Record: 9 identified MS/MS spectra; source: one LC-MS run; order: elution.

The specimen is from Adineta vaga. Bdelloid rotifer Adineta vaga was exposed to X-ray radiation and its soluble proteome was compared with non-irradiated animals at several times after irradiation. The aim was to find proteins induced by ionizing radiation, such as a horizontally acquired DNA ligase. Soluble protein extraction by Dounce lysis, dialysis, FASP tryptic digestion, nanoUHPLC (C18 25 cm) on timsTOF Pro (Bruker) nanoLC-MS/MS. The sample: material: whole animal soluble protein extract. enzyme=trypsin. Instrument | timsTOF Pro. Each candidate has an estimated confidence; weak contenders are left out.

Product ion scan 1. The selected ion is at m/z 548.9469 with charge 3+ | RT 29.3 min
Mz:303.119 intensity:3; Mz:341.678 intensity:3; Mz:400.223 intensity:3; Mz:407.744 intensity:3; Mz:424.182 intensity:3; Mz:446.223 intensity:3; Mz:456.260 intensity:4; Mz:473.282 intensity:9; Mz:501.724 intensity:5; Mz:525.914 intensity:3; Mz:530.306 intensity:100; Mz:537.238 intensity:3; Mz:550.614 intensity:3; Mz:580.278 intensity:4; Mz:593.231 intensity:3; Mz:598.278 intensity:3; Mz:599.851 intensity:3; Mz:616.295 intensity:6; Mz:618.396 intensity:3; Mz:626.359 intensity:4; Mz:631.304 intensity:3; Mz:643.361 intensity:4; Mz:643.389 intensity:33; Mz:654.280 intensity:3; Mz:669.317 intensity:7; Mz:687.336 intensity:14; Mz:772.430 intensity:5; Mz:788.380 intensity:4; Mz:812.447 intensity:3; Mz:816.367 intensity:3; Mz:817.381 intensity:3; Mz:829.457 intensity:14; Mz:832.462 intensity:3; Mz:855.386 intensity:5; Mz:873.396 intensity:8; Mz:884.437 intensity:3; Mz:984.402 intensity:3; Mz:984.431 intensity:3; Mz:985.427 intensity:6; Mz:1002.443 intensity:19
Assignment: EKAATDAEGEIGGLQR
Certainty: 99%
Modified residues: none
Residues the ladder does not order: E1-A4, T5-D6, G13-R16
Assignments: y5 (530.31); y6 (643.39); b10 (1002.44); b7 (687.34); y8 (829.46); y4 (473.28); b9 (873.40); b7-H2O (669.32); b10-NH3 (985.43); b6 (616.30); b10²⁺ (501.72); b9-H2O (855.39); y7 (772.43); y4-NH3 (456.26); y6-NH3 (626.36); a8 (788.38); b4 (400.22); b6-H2O (598.28); b10-H2O (984.43); b8 (816.37)

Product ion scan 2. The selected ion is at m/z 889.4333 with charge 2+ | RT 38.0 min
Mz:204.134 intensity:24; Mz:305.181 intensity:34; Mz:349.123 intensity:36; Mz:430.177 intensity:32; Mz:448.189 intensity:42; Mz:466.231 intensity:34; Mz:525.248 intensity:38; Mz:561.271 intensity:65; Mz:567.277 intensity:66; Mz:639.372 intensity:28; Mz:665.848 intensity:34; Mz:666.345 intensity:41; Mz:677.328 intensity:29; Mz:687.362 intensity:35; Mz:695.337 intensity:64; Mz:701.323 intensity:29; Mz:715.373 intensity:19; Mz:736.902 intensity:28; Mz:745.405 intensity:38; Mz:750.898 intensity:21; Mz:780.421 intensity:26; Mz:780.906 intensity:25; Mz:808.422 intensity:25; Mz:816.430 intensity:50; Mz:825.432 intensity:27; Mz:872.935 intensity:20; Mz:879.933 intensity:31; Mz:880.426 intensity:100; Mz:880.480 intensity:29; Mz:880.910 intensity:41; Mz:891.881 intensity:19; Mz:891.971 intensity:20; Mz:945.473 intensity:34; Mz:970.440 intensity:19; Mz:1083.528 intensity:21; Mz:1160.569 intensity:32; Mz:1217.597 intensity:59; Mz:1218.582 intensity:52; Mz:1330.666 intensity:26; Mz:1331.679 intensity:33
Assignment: TC(+57.02)SVLGNTHIQTFDGK
Certainty: 99%
Modified residues: carbamidomethylation on C2
Residues the ladder does not order: T1-S3, N7-T8, F13-D14, G15-K16
Assignments: p-H2O²⁺ (880.43); y5 (567.28); b5 (561.27); y6 (695.34); y11 (1217.60); b4 (448.19); p-NH3²⁺ (880.91); y12²⁺ M+1 (666.35); b3 (349.12); y12²⁺ (665.85); y8 (945.47); y4 (466.23); y12 M+1 (1331.68); y10 (1160.57); b4-H2O (430.18); y6-H2O (677.33); y12 (1330.67); y7 (808.42); y2 (204.13); b10 (1083.53); b9 (970.44); y13²⁺ (715.37)

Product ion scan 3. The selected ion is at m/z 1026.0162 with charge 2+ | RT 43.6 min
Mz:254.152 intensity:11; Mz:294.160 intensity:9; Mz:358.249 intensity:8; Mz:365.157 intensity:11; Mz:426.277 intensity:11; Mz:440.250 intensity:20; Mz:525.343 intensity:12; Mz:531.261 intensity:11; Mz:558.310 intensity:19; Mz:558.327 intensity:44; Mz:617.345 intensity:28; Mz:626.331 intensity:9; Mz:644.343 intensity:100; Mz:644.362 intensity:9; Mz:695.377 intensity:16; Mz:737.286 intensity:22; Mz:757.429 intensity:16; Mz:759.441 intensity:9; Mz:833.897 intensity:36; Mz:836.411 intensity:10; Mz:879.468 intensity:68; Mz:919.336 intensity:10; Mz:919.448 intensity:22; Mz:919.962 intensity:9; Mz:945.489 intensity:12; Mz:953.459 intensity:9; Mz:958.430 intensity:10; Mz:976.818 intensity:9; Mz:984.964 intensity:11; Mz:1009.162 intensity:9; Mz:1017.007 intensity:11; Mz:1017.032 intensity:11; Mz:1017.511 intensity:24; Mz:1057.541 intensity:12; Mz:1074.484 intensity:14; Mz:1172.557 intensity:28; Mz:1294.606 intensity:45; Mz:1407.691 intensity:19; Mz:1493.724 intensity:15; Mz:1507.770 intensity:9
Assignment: LTGIC(+57.02)VIGENDPSHPNTVK
Certainty: 90%
Modified residues: carbamidomethylation on C5
Residues the ladder does not order: L1-I4, C5-V6, G8-N10, P12-S13, P15-K19
Assignments: b6 (644.34); y8 (879.47); y12 (1294.61); y5 (558.33); y15²⁺ (833.90); b11 (1172.56); p-NH3²⁺ (1017.51); y13 (1407.69); y6 (695.38); b7 (757.43); b14 (1493.72); b10 (1057.54); p-H2O²⁺ (1017.01); b3-H2O (254.15); b6-H2O (626.33)

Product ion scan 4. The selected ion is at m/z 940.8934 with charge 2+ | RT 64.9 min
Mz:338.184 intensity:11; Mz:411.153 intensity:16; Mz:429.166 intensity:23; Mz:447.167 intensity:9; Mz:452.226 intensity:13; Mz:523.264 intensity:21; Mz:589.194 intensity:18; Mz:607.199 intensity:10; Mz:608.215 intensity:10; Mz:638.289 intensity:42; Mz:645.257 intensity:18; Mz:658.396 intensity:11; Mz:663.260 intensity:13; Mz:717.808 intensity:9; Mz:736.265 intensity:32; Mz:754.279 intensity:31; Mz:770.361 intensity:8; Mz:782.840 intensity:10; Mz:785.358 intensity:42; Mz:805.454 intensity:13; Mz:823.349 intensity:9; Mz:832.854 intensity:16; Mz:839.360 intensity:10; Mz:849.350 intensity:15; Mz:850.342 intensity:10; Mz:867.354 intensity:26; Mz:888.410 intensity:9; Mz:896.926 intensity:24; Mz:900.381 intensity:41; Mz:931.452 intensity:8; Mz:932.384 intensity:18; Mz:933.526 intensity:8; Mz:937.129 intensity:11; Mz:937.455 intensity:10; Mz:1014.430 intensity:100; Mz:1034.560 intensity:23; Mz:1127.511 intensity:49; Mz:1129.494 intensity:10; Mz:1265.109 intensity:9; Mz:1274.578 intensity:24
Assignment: ESTEC(+57.02)FINDFDANYR
Certainty: 99%
Modified residues: carbamidomethylation on C5
Residues the ladder does not order: E1-S2, T3-E4, Y14-R15
Assignments: y8 (1014.43); y9 (1127.51); y5 (638.29); y6 (785.36); y7 (900.38); b6-H2O (736.27); b6 (754.28); b7 (867.35); y10 (1274.58); b4-H2O (429.17); y4 (523.26); p-NH3²⁺ (932.38); b5-H2O (589.19); y13²⁺ (832.85); b7-H2O (849.35); y3 (452.23); y2 (338.18); a7 (839.36); b5 (607.20); y11²⁺ (717.81); b4 (447.17)

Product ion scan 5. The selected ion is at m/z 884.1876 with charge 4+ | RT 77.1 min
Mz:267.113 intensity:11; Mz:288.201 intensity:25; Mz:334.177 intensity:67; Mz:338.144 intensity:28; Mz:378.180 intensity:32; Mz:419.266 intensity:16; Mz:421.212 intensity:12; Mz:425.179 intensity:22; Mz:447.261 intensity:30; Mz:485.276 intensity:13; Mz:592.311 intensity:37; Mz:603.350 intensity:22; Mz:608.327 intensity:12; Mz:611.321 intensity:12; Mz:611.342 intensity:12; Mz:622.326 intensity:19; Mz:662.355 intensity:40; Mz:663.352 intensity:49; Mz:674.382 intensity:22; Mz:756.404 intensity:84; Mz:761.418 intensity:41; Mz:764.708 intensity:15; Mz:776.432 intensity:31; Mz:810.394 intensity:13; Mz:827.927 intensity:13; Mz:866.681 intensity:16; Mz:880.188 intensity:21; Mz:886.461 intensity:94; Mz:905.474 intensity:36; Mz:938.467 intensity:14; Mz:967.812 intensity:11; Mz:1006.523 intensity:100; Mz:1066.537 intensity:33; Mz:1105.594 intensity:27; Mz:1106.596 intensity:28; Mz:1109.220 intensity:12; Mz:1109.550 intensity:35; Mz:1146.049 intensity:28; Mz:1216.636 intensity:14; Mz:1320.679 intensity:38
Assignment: AHESPITGLSLHPTGDYVLSSASDTHWALSDLR
Certainty: 90%
Modified residues: none
Residues the ladder does not order: A1-H2, P5-L11, P13-V18, L19-W27, L29-D31, L32-R33
Assignments: y31³⁺ M+1 (1109.55); b11 (1106.60); b3 (338.14); y21²⁺ (1146.05); y2 (288.20); b4 (425.18); y5 (603.35); y6 (674.38); b12²⁺ (622.33); b18²⁺ (938.47); y31³⁺ (1109.22)

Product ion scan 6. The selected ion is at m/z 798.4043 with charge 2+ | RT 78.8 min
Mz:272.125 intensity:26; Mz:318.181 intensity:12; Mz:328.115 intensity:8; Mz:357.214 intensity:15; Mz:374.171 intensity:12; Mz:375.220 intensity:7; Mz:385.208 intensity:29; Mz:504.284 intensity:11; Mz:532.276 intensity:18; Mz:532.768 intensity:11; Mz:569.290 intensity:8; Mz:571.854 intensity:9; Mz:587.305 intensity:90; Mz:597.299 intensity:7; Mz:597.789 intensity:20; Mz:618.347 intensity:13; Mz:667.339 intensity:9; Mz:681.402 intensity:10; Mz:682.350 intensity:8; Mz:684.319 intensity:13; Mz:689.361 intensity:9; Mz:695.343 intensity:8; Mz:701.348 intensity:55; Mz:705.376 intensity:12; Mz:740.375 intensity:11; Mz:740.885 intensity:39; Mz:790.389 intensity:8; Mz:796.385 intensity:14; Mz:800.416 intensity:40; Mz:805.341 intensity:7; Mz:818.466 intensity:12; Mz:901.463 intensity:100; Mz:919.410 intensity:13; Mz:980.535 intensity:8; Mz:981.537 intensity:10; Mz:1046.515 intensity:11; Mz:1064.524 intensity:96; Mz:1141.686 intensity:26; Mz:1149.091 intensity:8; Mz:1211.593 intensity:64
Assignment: DVGLFYTVDPNDLK
Certainty: 99%
Modified residues: none
Residues the ladder does not order: V2-G3, D9-N11, D12-K14
Assignments: y8 (901.46); y9 (1064.52); y10 (1211.59); y6 (701.35); y7 (800.42); y13²⁺ (740.89); b4 (385.21); b3 (272.13); y10-NH3²⁺ (597.79); b5 (532.28); y3-H2O (357.21); b7 (796.39); y6-NH3 (684.32); int(GLF) (318.18); y9²⁺ (532.77); a5 (504.28); y9-H2O (1046.52); y12-H2O²⁺ (682.35); b6 (695.34); y5-NH3 (569.29); y10-H2O²⁺ (597.30); y3 (375.22)

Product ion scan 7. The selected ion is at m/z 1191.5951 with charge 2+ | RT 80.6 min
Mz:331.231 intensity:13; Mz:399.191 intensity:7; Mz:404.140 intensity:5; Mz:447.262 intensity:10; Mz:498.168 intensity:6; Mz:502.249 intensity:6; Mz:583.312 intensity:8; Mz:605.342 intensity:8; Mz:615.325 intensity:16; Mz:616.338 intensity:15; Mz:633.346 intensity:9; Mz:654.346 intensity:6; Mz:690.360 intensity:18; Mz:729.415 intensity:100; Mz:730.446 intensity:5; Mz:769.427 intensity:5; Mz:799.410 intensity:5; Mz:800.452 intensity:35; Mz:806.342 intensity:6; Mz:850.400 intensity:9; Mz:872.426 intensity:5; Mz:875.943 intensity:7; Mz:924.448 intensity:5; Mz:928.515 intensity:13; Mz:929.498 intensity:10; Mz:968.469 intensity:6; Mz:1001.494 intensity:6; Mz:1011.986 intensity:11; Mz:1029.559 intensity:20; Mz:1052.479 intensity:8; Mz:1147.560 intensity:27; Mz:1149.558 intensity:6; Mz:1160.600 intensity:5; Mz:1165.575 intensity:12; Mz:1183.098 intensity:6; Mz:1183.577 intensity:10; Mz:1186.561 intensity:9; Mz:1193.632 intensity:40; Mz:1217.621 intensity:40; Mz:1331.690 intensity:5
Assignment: VFISWGC(+57.02)TTIGMTQAPETALAK
Certainty: 99%
Modified residues: carbamidomethylation on C7
Residues the ladder does not order: V1-I3, P16-A19, L20-K22
Assignments: y7 (729.42); y12 (1217.62); y8 (800.45); b10-H2O (1147.56); y10 (1029.56); b6 (690.36); b5-H2O (615.33); y9 (928.52); y3 (331.23); b10 (1165.58); y19²⁺ (1011.99); b4 (447.26); b5 (633.35); b7 (850.40); int(PETALA) (583.31); b9 (1052.48); a5 (605.34); int(APET) (399.19); y18²⁺ (968.47); y11 (1160.60); int(WGC(+57.02)) (404.14)

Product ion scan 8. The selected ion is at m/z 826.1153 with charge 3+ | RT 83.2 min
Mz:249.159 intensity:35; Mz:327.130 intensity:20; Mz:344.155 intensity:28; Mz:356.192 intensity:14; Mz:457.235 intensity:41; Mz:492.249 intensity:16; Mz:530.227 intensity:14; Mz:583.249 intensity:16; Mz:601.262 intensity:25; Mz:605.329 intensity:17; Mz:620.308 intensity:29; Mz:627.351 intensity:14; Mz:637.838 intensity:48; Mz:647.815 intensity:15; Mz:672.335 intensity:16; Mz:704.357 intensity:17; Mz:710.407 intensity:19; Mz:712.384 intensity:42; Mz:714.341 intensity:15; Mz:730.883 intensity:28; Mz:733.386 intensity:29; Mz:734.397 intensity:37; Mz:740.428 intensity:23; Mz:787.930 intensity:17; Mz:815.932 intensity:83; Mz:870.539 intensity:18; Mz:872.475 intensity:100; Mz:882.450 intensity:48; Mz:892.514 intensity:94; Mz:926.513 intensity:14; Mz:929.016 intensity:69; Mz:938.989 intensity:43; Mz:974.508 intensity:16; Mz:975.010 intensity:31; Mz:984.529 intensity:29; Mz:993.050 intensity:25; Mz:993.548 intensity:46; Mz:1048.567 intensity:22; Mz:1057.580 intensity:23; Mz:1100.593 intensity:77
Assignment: YLSQQLLGLWSTGHPTTYGLLK
Certainty: 90%
Modified residues: none
Residues the ladder does not order: Y1-L2, S3-Q4, G8-L9, S11-H14, P15-K22
Assignments: y16²⁺ (872.48); y8 (892.51); y15²⁺ (815.93); y20²⁺ (1100.59); y17²⁺ (929.02); y12²⁺ (637.84); y18²⁺ M+1 (993.55); a2 (249.16); b6 (733.39); y18-NH3²⁺ (984.53); b5 (620.31); int(SQQ) (344.16); y13²⁺ (730.88); y18²⁺ (993.05); y19-NH3²⁺ (1048.57); b4 (492.25)

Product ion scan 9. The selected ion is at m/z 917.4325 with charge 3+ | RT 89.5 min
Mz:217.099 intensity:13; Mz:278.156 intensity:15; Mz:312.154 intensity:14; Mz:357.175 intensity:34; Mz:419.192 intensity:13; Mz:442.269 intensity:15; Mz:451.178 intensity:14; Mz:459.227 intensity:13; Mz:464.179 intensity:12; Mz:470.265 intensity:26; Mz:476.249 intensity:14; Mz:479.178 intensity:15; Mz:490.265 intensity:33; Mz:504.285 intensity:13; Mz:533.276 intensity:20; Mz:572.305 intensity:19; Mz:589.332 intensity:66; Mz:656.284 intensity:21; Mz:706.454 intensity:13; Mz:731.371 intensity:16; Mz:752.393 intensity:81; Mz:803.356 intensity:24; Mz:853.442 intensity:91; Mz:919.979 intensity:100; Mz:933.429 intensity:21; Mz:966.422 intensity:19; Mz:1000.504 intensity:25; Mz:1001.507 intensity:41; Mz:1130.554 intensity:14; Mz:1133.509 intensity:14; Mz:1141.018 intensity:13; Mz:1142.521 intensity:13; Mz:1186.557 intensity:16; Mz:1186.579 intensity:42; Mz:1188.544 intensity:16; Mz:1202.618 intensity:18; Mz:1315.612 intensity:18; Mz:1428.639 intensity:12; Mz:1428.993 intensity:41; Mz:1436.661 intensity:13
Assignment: GGEIIFGGSDPELYEGEFTYVDVTR
Certainty: 90%
Modified residues: none
Residues the ladder does not order: G1-I4, F6-G8, S9-D10, P11-Y14, G16-E17, D22-R25
Assignments: y7 (853.44); y6 (752.39); y5 (589.33); y10 (1186.58); b4 (357.18); y4 (490.27); b5 (470.27); y8 (1000.50); b10 (933.43); y5-NH3 (572.31); y11 (1315.61); y21-H2O²⁺ (1188.54); b8 (731.37); a5 (442.27); int(YEGE) (479.18); y20²⁺ (1141.02)